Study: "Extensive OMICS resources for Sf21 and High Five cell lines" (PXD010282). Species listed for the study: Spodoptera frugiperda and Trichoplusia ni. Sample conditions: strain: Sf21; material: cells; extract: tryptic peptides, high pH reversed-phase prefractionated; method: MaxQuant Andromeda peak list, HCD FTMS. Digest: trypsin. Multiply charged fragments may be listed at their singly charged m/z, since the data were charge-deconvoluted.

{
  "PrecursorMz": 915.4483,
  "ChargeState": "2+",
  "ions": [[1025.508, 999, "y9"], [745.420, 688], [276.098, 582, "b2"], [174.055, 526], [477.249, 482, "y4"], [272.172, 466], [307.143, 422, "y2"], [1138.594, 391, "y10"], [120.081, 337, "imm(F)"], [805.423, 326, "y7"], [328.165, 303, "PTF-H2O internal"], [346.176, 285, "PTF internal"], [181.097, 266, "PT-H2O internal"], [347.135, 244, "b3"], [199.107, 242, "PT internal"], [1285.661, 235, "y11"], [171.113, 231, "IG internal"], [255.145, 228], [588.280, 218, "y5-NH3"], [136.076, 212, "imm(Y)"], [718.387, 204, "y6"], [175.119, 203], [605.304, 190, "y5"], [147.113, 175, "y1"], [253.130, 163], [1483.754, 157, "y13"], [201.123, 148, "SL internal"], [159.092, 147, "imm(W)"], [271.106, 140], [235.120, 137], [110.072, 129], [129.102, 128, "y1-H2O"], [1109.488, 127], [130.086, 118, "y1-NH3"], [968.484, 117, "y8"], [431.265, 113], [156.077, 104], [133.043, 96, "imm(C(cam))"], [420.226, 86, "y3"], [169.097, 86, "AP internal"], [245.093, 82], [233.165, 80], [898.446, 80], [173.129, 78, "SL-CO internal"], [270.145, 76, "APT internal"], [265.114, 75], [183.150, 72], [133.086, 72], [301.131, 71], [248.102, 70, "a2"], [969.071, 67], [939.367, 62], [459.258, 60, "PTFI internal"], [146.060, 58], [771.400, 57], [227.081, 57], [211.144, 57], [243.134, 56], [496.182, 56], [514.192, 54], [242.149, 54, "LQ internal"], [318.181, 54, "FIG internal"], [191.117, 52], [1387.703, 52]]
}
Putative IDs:
1. GW[+31.9898]APTFIGYSLQGLC[+57.0215]K | fairly confident
Modifications: dioxidation on W2 and carbamidomethylation on C15; Formula: C84H124N20O24S; Precursor error: +0.1 ppm; Explained intensity: 65%; Backbone bonds with an ion: 13 of 15; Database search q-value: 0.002; Residues whose order the peaks leave open: G1-W2, P4-T5